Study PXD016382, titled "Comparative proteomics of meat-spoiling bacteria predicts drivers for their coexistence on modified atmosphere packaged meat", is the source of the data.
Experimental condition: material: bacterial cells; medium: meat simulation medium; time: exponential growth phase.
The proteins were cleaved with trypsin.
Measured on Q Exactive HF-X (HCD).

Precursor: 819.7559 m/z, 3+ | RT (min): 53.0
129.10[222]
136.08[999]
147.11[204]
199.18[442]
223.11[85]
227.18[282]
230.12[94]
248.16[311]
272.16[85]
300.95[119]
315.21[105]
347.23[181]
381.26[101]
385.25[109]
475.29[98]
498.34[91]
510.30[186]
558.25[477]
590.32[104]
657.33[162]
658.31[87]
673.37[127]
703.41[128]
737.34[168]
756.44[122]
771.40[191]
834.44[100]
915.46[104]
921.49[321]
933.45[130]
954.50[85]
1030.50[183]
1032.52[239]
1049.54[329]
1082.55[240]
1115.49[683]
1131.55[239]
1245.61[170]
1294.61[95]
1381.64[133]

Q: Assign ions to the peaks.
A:
129.10	y1-18
136.08	Y immonium
147.11	y1
199.18	a2
227.18	b2
248.16	y2
272.16	internal TAV
347.23	y3
381.26	b4-18
385.25	internal ITAV
498.34	b5
510.30	y4
673.37	y5
915.46	y7
1030.50	y8
1131.55	y9
1294.61	y10
1381.64	y11

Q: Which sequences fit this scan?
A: IITAVSGLTGYSYTDNQYYVTK, high
Further peaks fit a co-eluting peptide: IEMHFLPDVYVPC[+57.0215]EVC[+57.0215]HGTR [z=3] - b6 771.40, b9 1082.55, y9 1115.49, b10 1245.61